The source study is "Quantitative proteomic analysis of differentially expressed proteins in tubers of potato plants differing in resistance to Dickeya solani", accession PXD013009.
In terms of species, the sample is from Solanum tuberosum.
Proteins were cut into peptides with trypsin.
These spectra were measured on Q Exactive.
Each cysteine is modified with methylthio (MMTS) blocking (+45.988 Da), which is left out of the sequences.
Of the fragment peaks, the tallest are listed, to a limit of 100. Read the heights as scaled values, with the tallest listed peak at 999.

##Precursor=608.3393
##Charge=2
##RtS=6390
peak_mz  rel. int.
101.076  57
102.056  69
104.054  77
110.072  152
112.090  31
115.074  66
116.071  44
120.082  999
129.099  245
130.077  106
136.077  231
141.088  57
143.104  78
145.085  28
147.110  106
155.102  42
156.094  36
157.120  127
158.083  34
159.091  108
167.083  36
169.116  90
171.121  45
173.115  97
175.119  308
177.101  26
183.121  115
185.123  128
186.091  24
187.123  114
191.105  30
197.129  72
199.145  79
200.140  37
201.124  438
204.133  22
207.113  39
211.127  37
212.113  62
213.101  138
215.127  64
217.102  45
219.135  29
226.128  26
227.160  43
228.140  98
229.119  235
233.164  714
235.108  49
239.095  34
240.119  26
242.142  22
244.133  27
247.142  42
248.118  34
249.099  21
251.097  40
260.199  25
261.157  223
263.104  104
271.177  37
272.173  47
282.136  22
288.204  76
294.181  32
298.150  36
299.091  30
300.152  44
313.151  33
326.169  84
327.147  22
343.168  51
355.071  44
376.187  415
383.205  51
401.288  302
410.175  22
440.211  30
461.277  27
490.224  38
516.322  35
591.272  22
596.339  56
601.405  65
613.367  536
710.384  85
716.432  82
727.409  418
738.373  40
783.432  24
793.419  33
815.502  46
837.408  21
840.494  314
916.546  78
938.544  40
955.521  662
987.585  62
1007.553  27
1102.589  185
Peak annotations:
y1 +R 175.119
y2 +L 288.204
y3 +I 401.288
y5 +PD 613.367
y6 +N 727.409
y7 +I 840.494
y8 +D 955.521
y9 +F 1102.589
b2 +IF 261.157
b3 +D 376.187
y2-NH3 271.177
y5-NH3 596.339
y6-NH3 710.384
a2 233.164
int(DI-CO) 201.124
int(DI) 229.119
int(FD-CO) 235.108
int(FD) 263.104
int(PDI) 326.169
int(DINP) 440.211
F immonium 120.082
Rank 1: IFDINPDILR
Match confidence: 99%
Theoretical neutral mass: 1214.6659 Da
Intensity explained: 58%
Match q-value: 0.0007
Measured neutral mass: 1214.664 Da
Residues whose order the peaks leave open: P6-D7